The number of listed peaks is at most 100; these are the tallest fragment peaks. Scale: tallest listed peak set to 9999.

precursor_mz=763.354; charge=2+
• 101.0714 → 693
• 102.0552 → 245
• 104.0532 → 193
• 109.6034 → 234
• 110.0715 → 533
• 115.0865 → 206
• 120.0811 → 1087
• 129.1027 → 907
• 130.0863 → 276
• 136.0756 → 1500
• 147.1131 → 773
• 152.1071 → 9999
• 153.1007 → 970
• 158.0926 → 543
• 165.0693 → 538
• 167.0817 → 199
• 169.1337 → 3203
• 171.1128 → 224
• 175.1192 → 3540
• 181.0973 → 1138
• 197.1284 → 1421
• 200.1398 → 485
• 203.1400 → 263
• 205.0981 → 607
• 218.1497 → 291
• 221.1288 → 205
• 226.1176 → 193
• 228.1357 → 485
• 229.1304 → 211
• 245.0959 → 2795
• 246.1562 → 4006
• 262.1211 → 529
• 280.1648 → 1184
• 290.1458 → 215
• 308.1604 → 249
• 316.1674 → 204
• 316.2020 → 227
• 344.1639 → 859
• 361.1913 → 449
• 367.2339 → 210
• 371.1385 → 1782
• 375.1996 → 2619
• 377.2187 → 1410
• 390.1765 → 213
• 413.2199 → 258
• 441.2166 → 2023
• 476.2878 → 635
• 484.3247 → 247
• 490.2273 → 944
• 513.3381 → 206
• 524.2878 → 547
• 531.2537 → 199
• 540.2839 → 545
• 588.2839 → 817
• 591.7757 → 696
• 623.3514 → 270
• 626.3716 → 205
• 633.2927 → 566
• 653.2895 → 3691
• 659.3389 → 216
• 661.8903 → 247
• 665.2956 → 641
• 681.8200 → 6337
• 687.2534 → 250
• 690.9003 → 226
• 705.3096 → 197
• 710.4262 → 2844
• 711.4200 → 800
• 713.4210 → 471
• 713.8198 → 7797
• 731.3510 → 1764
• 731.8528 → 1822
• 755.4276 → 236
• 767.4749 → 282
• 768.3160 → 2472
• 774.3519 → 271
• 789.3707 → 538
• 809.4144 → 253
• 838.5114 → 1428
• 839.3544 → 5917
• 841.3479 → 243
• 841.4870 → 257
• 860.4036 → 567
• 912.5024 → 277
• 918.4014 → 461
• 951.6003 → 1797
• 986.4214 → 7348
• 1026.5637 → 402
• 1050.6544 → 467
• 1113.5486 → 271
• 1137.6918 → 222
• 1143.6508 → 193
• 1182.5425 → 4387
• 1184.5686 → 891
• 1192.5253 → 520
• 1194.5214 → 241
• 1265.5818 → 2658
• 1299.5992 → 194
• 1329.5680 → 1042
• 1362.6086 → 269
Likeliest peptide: VPM(+15.99)K(+68.03)FADYDEAR
Probability: 0.99
Modifications: oxidation on M3 and crotonylation on K4
Bonds covered: 11 of 11
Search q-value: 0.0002
Protein match: 2,3,4,5-tetrahydropyridine-2,6-dicarboxylate N-succinyltransferase (dapD, Q8X8Y7)
Location: 86-97
Observed mass: 1524.693 Da
Explained peaks: 102.0552 (immonium E) | 104.0532 (immonium M) | 120.0811 (immonium F) | 136.0756 (immonium Y) | 158.0926 (y1-NH3) | 169.1337 (a2) | 175.1192 (y1) | 197.1284 (b2) | 229.1304 (y2-NH3) | 245.0959 (int PM(+15.99)) | 246.1562 (y2) | 280.1648 (b3-CH4SO) | 316.1674 (a3) | 344.1639 (b3) | 375.1996 (y3) | 441.2166 (int PM(+15.99)K(+68.03)) | 476.2878 (b4-CH4SO) | 490.2273 (y4) | 540.2839 (b4) | 588.2839 (int PM(+15.99)K(+68.03)F) | 591.7757 (y9++) | 623.3514 (b5-CH4SO) | 633.2927 (y10-CH4SO++) | 653.2895 (y5) | 665.2956 (y10++) | 681.8200 (y11-CH4SO++) | 705.3096 (y11-NH3++) | 713.8198 (y11++) | 731.3510 (prec-CH4SO++) | 731.8528 (prec-CH4SO++ iso1) | 768.3160 (y6) | 774.3519 (int PM(+15.99)K(+68.03)FAD) | 809.4144 (b7-CH4SO) | 839.3544 (y7) | 986.4214 (y8) | 1182.5425 (y9) | 1265.5818 (y10-CH4SO) | 1329.5680 (y10)

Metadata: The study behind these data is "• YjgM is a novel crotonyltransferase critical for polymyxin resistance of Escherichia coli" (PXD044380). Organism(s): Escherichia coli. Recorded for this sample: material: whole-cell protein; genotype: wild type; extract: crotonyl-lysine peptide enrichment. Protein digestion was performed with trypsin. These are HCD spectra acquired on Q Exactive.